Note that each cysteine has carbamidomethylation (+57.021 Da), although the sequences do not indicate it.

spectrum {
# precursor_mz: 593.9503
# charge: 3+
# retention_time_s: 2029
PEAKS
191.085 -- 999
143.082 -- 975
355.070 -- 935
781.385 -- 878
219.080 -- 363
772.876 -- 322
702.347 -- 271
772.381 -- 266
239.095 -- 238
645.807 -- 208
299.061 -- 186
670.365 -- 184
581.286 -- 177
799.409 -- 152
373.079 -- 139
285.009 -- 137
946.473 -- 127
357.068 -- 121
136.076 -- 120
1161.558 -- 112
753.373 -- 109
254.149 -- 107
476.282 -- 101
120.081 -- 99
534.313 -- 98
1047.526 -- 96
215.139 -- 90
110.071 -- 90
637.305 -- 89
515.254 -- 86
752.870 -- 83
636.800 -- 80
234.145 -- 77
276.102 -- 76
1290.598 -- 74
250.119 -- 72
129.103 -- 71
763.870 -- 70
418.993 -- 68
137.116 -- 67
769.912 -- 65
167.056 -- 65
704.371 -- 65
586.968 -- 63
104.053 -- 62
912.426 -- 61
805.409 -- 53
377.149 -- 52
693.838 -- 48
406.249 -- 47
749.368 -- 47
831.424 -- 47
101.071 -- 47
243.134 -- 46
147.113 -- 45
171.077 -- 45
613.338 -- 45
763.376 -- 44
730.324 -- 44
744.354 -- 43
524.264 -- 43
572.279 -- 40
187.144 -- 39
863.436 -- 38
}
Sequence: SMGTLENTFEGHKSKN - 0.99
Chemical formula: C74H118N22O27S | Bond coverage: 11 of 15 | Protein: Mis18-binding protein 1 (MIS18BP1, Q6P0N0) | Position in protein: 695-710 | Taxon: Homo sapiens | Measured neutral mass: 1778.829 Da
Interpreted peaks: y4 = 476.282, y5 = 613.338, y6 = 670.365, y7 = 799.409, y8 = 946.473, y9 = 1047.526, y9++ = 524.264, y10 = 1161.558, y10++ = 581.286, y11 = 1290.598, y11++ = 645.807, y12++ = 702.347, y13++ = 752.870, y14++ = 781.385, b2 = 219.080, b3 = 276.102, b4 = 377.149, y9-H2O++ = 515.254, y10-H2O++ = 572.279, y11-H2O++ = 636.800, y11-NH3++ = 637.305, y12-NH3++ = 693.838, y13-NH3++ = 744.354, y14-H2O++ = 772.381, y14-NH3++ = 772.876, a2 = 191.085, int(TL-CO) = 187.144, int(TL) = 215.139, int(LE) = 243.134, immonium M = 104.053, immonium H = 110.071, immonium F = 120.081, y13++ isotope = 753.373

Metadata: Sample organism: Homo sapiens. Precursor fragmentation: HCD.